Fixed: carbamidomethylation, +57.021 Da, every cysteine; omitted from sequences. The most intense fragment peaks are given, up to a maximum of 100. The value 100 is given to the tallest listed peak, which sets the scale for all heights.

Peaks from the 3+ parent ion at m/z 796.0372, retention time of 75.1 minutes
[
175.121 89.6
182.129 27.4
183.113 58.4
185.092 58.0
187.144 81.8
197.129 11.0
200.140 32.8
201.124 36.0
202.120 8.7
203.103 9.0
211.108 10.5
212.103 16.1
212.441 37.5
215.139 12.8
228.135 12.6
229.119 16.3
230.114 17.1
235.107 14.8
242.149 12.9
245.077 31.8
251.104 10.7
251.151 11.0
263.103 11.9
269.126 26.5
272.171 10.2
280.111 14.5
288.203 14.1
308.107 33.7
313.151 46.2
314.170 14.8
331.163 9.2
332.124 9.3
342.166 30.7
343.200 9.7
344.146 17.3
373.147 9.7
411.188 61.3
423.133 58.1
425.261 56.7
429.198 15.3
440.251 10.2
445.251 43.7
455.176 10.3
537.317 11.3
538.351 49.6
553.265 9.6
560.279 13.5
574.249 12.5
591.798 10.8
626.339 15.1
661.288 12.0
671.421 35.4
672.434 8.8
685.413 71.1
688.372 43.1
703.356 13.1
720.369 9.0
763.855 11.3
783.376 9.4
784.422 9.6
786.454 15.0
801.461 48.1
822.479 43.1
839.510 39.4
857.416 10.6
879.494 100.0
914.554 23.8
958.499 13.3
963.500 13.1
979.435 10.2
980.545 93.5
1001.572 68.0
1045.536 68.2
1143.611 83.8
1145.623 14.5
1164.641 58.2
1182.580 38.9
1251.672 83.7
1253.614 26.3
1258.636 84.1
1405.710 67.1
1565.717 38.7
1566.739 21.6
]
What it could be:
#1 TTQVEDFCFDYTGHFLHLR, 0.99
Elemental formula: C108H152N28O32S
Mass error: +2.1 ppm
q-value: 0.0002
Source protein: Protoporphyrinogen oxidase (SAMN04488557_2103, A0A1I7NGM7)
Residues: 43-61
Order not shown by the fragments: V4-F7
Peaks accounted for: 879.494 = y7 | 980.545 = y8 | 175.121 = y1 | 1258.636 = y10 | 1143.611 = y9 | 685.413 = y5 | 1405.710 = y11 | 423.133 = internal-DFC | 185.092 = b2-H2O | 425.261 = y3 | 538.351 = y4 | 313.151 = b3-H2O | 822.479 = y6 | 1565.717 = y12 | 344.146 = internal-VED | 288.203 = y2 | 963.500 = y8-NH3 | 703.356 = y11²⁺ | 455.176 = internal-FCF | 440.251 = y7²⁺ | 783.376 = y12²⁺ | 331.163 = b3 | 203.103 = b2

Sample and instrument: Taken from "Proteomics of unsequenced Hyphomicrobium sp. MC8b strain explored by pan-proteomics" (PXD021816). The analysed material came from Hyphomicrobium sp. MC8b. Sample conditions: strain: MC8b; material: cells; medium: mineral minimal medium; time: exponential phase; genome: PRJEB40967. Protein digestion was performed with trypsin. Measured on Q Exactive HF.